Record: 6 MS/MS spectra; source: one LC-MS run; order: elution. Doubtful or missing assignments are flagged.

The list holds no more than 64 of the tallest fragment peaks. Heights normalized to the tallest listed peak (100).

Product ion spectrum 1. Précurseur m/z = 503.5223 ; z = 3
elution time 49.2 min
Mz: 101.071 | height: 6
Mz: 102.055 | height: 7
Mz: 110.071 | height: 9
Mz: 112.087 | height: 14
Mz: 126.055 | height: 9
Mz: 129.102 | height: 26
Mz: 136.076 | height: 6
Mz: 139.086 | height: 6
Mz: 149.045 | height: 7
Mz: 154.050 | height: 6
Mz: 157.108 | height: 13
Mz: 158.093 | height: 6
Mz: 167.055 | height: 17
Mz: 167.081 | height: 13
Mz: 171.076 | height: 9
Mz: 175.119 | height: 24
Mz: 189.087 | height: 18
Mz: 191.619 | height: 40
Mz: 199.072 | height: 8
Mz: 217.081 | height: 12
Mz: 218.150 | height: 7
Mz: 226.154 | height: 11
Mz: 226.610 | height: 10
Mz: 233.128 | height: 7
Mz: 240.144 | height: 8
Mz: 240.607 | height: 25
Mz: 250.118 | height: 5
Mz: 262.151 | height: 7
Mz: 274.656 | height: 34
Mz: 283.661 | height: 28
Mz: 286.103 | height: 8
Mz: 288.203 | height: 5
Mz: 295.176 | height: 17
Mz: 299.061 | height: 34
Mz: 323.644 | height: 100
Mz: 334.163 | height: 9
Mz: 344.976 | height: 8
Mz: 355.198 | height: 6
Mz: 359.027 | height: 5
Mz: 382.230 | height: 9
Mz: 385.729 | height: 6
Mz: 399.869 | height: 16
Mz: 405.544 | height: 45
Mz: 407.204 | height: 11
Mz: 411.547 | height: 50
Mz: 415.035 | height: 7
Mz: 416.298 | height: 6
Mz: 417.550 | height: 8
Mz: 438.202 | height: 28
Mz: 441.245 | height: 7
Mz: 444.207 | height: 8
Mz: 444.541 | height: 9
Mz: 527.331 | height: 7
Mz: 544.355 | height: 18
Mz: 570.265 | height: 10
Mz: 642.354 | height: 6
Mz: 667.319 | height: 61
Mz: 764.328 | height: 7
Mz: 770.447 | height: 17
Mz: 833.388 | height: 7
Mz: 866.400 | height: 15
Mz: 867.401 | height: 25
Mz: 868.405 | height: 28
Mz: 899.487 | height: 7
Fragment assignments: y1 175.119 | b2++ 157.108 | b3++ 240.607 | y1-NH3 158.093 | y3-H3PO4 407.204 | y4-H3PO4 570.265 | y5-H3PO4 667.319 | y5-H3PO4++ 334.163 | b3-H3PO4 382.230 | b3-H3PO4++ 191.619 | b4-H3PO4++ 240.144 | b5-H3PO4++ 323.644 | imm. R-NH3 112.087 | imm. Y 136.076
Peptide call: RRS[+79.9663]PS[+79.9663]PYYS[+79.9663]R, probability 99%
Formula: C55H88N19O25P3 | Monoisotopic mass: 1507.5412 Da | Precursor error: +2.6 ppm | Bonds covered: 3 of 9 | Order not fixed by the main ion series: P4-S9

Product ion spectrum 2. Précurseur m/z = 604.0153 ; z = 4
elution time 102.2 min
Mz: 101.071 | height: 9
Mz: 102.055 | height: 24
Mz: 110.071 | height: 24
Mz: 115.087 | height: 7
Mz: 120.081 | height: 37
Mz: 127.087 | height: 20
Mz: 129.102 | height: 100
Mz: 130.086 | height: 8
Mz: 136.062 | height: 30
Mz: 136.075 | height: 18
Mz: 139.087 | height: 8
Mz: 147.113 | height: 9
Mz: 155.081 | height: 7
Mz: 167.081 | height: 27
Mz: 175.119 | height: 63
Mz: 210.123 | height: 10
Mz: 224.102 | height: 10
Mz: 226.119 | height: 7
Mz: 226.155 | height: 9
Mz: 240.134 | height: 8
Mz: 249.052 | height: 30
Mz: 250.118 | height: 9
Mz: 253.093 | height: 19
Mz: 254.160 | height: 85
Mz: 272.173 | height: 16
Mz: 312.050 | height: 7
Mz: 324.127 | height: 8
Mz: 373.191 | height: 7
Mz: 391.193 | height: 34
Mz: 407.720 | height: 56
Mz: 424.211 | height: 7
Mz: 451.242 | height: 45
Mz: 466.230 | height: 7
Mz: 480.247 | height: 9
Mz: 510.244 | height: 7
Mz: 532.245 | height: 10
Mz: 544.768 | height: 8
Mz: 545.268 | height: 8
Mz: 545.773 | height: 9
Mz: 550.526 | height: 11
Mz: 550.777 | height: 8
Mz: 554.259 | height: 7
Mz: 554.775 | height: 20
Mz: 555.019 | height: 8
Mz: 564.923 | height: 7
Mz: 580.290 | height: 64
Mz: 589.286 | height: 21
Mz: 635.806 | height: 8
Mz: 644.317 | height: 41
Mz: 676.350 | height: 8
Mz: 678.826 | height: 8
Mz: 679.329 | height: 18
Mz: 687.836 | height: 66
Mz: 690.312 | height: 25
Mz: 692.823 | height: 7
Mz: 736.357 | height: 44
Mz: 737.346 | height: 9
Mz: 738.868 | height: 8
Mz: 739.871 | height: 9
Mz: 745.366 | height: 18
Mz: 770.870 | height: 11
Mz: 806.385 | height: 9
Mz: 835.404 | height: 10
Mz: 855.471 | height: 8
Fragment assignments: y1 175.119 | y3 391.193 | y8++ 480.247 | y9++ 544.768 | y10++ 580.290 | y11++ 644.317 | y12++ 687.836 | y13++ 736.357 | b2 254.160 | y11-NH3++ 635.806 | y12-H2O++ 678.826 | y14-H3PO4++ 770.870 | y15-H3PO4++ 806.385 | b4-H3PO4 451.242 | b7-H3PO4 676.350 | PG-CO internal 127.087 | PG internal 155.081 | PQ internal 226.119 | imm. Q 101.071 | imm. E 102.055 | y9++ iso1 545.268 | y9++ iso2 545.773 | y12-H2O++ iso1 679.329
Peptide call: RPQS[+79.9663]PGAS[+79.9663]PSQAERLPSDSER selected as M+1, probability 98%
Formula: C91H152N32O41P2 | Monoisotopic mass: 2411.0268 Da | Bonds covered: 9 of 20 | Order not fixed by the main ion series: R1-P2, Q3-S8, R14-D18, S19-E20

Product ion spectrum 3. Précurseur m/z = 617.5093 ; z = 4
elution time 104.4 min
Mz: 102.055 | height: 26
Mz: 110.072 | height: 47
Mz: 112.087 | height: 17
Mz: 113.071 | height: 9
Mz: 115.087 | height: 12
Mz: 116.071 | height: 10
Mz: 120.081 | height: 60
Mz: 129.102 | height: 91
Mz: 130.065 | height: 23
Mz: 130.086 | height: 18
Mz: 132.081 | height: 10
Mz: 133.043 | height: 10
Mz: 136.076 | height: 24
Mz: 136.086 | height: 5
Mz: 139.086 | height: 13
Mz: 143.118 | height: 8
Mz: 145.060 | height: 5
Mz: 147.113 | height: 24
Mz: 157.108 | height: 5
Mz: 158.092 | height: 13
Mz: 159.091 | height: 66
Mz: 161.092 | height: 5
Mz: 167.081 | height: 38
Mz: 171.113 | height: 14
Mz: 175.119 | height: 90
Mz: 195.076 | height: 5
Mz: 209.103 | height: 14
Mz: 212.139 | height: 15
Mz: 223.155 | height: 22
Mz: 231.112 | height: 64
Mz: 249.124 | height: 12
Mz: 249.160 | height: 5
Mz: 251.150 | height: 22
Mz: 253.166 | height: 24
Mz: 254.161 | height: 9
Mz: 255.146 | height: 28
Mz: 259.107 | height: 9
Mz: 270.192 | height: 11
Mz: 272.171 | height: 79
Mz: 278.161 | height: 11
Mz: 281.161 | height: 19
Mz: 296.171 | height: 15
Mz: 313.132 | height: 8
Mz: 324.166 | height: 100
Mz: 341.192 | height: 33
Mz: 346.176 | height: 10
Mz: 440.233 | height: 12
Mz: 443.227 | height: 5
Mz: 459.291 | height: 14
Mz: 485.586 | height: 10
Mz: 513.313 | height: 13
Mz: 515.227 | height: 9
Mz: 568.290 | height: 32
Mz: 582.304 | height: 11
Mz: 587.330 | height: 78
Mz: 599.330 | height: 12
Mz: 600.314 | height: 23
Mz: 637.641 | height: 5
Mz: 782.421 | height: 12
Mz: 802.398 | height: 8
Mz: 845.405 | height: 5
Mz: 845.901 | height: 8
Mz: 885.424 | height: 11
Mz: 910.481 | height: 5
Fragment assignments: y1 175.119 | y3 440.233 | y4 568.290 | y5++ 341.192 | y6 782.421 | y7 910.481 | b2 145.060 | y1-H2O 157.108 | y1-NH3 158.092 | y15-H3PO4++ 845.405 | b3-H2O 313.132 | imm. H 110.072 | imm. R-NH3 112.087 | imm. C(cam) 133.043 | imm. W 159.091 | y15-H3PO4++ iso1 845.901
Peptide call: GSWTSC[+57.0215]S[+79.9663]SGSHDNIQTIQHQR selected as M+1, probability 30%; alternatively GSWTSC[+57.0215]SS[+79.9663]GSHDNIQTIQHQR selected as M+1, probability 25%; alternatively GSWTSC[+57.0215]SSGS[+79.9663]HDNIQTIQHQR selected as M+1, probability 15%; alternatively GSWT[+79.9663]SC[+57.0215]SSGSHDN[+0.9840]IQTIQHQR, probability 10%

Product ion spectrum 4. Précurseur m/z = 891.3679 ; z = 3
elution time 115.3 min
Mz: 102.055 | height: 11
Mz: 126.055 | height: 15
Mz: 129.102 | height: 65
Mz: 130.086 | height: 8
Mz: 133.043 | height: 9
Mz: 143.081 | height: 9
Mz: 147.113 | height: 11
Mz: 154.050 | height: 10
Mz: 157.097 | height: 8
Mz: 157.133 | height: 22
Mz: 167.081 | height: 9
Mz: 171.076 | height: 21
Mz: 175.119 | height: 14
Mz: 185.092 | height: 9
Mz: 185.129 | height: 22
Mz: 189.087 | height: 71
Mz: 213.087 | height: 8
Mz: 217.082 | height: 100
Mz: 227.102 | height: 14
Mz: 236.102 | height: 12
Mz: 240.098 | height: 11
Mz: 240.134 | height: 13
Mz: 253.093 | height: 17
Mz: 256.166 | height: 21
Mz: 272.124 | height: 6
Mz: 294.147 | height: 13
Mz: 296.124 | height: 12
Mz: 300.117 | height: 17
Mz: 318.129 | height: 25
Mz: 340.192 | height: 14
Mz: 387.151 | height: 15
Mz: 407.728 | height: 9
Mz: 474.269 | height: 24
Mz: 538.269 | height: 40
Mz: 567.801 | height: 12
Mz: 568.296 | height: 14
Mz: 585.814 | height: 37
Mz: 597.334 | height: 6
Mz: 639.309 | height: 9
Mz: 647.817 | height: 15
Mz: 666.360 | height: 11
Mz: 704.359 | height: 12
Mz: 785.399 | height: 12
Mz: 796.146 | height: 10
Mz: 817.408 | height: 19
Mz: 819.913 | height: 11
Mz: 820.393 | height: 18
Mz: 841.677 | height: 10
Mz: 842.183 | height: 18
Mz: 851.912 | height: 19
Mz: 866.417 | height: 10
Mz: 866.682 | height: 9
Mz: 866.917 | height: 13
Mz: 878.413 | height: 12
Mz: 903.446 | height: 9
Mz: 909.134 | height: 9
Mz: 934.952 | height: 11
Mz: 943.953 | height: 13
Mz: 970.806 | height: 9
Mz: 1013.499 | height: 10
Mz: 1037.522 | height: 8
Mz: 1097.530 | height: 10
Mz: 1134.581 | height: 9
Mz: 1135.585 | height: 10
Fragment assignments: y1 147.113 | y2 294.147 | y4 538.269 | y5 666.360 | y9++ 567.801 | y10++ 647.817 | y11++ 704.359 | y13++ 817.408 | b2 217.082 | b3 318.129 | y1-H2O 129.102 | y1-NH3 130.086 | y4-CH4SO 474.269 | y10-NH3++ 639.309 | y14-H3PO4++ 851.912 | y16-H3PO4++ 943.953 | b3-H2O 300.117 | b4-H3PO4 387.151 | a2 189.087 | PNKEK internal 597.334 | imm. E 102.055 | imm. C(cam) 133.043
Peptide call: SETS[+79.9663]SNPSS[+79.9663]PEIC[+57.0215]PNKEKPFM[+15.9949]K selected as M+2, probability 35%; alternatively SETSS[+79.9663]NPSS[+79.9663]PEIC[+57.0215]PNKEKPFM[+15.9949]K selected as M+2, probability 30%; alternatively SETSSNPS[+79.9663]S[+79.9663]PEIC[+57.0215]PNKEKPFM[+15.9949]K selected as M+2, probability 20%
These differ only in where the modification sits.

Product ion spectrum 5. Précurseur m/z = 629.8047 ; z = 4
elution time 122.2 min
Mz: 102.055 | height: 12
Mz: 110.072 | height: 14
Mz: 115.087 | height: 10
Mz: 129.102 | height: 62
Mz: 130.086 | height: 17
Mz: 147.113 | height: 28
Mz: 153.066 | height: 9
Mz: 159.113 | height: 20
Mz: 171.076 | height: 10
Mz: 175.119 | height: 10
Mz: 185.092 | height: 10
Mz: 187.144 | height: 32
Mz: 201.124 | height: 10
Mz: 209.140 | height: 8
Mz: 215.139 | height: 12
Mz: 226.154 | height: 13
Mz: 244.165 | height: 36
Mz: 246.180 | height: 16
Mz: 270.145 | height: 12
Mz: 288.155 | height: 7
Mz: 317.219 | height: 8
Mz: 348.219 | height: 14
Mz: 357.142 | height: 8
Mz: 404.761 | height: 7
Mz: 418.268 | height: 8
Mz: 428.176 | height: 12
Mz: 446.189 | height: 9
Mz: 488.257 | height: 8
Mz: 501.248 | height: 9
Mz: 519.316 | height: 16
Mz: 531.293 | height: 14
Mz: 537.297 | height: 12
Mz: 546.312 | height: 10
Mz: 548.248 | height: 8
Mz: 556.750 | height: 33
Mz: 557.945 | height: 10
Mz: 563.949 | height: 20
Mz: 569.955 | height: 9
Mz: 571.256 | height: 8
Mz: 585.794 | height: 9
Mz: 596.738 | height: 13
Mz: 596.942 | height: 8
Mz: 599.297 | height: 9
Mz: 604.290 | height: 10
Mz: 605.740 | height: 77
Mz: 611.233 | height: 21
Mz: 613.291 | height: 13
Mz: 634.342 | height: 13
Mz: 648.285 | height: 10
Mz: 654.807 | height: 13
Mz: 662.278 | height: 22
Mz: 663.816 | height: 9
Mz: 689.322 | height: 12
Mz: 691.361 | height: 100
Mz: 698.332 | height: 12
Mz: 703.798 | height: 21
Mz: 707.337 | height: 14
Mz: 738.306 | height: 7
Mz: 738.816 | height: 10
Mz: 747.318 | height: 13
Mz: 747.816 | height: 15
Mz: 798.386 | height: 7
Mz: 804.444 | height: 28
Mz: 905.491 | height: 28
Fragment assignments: y1 147.113 | y2 246.180 | y3 317.219 | y3++ 159.113 | y4 418.268 | y5 519.316 | y6 634.342 | y7 691.361 | y8 804.444 | y9 905.491 | b2++ 129.102 | b11++ 605.740 | b12++ 662.278 | b16+++ 571.256 | y1-NH3 130.086 | y4-NH3++ 201.124 | y11-H2O++ 537.297 | b11-H3PO4++ 556.750 | b11-H2O++ 596.738 | b12-H3PO4++ 613.291 | b13-H3PO4++ 663.816 | b13-H2O++ 703.798 | b14-H3PO4++ 707.337 | b14-H2O++ 747.318 | b14-NH3++ 747.816 | IT-CO internal 187.144 | IT internal 215.139 | TSV-H2O internal 270.145 | TSV internal 288.155 | imm. H 110.072
Peptide call: KKSSS[+79.9663]HDSGTDITSVTLGDTTAVK selected as M+1, probability 25%; alternatively KKSSSHDS[+79.9663]GTDITSVTLGDTTAVK selected as M+1, probability 20%; alternatively KKSS[+79.9663]SHDSGTDITSVTLGDTTAVK selected as M+1, probability 20%; alternatively KKS[+79.9663]SSHDSGTDITSVTLGDTTAVK selected as M+1, probability 20%
These differ only in where the modification sits.

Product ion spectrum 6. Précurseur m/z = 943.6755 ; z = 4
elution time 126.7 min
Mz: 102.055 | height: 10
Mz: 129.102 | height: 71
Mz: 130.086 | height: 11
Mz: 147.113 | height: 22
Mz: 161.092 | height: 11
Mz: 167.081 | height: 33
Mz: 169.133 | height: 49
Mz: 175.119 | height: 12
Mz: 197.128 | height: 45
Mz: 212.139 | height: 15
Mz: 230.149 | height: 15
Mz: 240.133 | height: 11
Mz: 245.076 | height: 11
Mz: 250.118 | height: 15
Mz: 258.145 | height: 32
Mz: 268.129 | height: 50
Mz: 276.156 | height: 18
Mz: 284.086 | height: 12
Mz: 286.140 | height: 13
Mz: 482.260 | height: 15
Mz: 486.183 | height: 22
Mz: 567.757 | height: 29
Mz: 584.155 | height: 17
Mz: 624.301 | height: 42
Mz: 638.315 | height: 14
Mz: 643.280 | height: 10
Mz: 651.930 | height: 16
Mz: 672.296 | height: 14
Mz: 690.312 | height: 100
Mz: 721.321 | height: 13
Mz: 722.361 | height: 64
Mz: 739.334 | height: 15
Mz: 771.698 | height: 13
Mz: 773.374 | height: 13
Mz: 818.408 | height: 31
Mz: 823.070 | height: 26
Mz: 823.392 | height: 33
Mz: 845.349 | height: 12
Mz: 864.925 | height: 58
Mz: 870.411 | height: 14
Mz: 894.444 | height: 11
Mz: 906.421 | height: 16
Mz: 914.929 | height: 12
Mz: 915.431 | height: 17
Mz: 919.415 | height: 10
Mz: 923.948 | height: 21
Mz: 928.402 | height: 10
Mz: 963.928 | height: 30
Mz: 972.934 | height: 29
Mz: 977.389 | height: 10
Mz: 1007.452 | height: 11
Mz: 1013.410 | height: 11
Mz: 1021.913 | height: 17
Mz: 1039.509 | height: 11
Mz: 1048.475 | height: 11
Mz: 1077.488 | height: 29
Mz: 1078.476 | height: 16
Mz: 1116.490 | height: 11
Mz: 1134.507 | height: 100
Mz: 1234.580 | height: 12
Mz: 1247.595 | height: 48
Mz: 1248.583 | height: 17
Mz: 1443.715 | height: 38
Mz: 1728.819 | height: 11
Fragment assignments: y1 147.113 | y2 276.156 | y6 690.312 | y7 818.408 | y10 1077.488 | y11 1134.507 | y11++ 567.757 | y12 1247.595 | y12++ 624.301 | y14 1443.715 | y14++ 722.361 | y17++ 864.925 | y24+++ 771.698 | y26+++ 823.070 | b2 230.149 | b20++ 1021.913 | y1-H2O 129.102 | y1-NH3 130.086 | y2-H2O 258.145 | y6-H2O 672.296 | y8-H2O 915.431 | y11-H2O 1116.490 | b2-H2O 212.139 | b19-H2O++ 977.389 | b20-H3PO4++ 972.934 | b20-NH3++ 1013.410 | PV-CO internal 169.133 | PV internal 197.128 | PST-H2O internal 268.129 | PST internal 286.140 | PSTPV internal 482.260 | imm. E 102.055
Peptide call: KTSIKS[+79.9663]HMSGS[+79.9663]PGPGGSNTAPSTPVIGGSDKPGMEEK selected as M+1, probability 20%; alternatively KTSIKSHMS[+79.9663]GS[+79.9663]PGPGGSNTAPSTPVIGGSDKPGMEEK selected as M+1, probability 20%; alternatively KTS[+79.9663]IKSHMSGS[+79.9663]PGPGGSNTAPSTPVIGGSDKPGMEEK selected as M+1, probability 15%; alternatively KTSIKSHMSGS[+79.9663]PGPGGS[+79.9663]NTAPSTPVIGGSDKPGMEEK selected as M+1, probability 10%
These differ only in where the modification sits.

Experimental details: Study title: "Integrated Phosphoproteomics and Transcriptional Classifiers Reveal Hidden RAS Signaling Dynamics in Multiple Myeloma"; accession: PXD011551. Sample from Homo sapiens. Experimental condition: health: multiple myeloma; strain: AMO-1; extract: phosphopeptide enrichment (Fe3+-IMAC). Peptides were produced with trypsin as the protease. Fragmentation by HCD; spectra measured on Q Exactive Plus.